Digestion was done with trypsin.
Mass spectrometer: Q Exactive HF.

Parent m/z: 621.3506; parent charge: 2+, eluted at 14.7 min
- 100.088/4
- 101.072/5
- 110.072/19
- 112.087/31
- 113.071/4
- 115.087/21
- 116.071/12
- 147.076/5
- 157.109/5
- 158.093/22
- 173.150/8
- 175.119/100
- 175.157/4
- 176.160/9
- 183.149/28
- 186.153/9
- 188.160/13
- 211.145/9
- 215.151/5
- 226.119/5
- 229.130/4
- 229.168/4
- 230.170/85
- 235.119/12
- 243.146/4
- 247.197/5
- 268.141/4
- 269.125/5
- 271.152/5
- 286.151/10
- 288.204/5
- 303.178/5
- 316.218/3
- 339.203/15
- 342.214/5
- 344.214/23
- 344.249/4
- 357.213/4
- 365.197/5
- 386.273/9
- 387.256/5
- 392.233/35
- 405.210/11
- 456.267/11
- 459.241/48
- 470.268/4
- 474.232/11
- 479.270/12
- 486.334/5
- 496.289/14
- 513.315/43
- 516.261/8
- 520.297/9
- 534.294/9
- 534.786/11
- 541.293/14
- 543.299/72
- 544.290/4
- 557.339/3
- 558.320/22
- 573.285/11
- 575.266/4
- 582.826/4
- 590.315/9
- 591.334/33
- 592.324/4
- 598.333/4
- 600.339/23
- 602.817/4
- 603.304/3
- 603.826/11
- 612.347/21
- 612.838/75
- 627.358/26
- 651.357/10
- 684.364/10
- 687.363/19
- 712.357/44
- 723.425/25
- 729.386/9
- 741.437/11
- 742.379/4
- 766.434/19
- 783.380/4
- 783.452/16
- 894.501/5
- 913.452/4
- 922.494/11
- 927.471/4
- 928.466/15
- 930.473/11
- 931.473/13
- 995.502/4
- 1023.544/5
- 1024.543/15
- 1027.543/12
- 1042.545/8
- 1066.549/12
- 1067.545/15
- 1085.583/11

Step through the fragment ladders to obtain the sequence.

The precursor ion (m/z 621.3506, charge 2+) has a neutral mass of 1240.687 Da.

y series | from C-terminus | start H2O + H+ (19.018):
y1 175.119: +156.101 = R
y2 303.178: +128.059 = Q
y4 513.315: +210.137 = tentatively L/I + P, order unknown
y ion 783.452: +270.137 = tentatively N + R, order unknown
From the last y ion to the intact peptide (MH+): 458.24 = tentatively D + N, after taking off the terminal +229.16, order unknown

b series read N-terminus first; origin at a proton (1.007):
b1 344.214: +343.207 = N with the terminal +229.16
b2 459.241: +115.027 = D
b3 516.261: +57.020 = G
b4 573.285: +57.024 = G
b5 729.386: +156.101 = R

Combined: [TMT6plex]-NDGGR<210.137>QR. These steps give only the mass of each gap.

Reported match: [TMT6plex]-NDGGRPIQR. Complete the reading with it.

PI accounts for the 210.137 gap (calc. 210.137).
Total: 1240.684 Da calculated, 1240.687 Da from the precursor.

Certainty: firm, 99%
Labelled peaks: y1+ at 175.12, y2+ at 303.18, y4+ at 513.32, y7+ at 783.45, y7++ at 392.23, b1+ at 344.21, b2+ at 459.24, b3+ at 516.26, b4+ at 573.29, b5+ at 729.39, b5++ at 365.20, b7++ at 470.27, b8++ at 534.29, y1-H2O+ at 157.11, y1-NH3+ at 158.09, y2-NH3+ at 286.15, y4-NH3+ at 496.29, y7-NH3+ at 766.43, b5-NH3+ at 712.36, b6-NH3++ at 405.21, b7-NH3+ at 922.49, a1+ at 316.22, p-H2O++ at 612.35, p-NH3++ at 612.84, internal GGR at 271.15, internal PIQ at 339.20, imm(Q) at 101.07, imm(R-NH3) at 112.09, whole tag at 230.17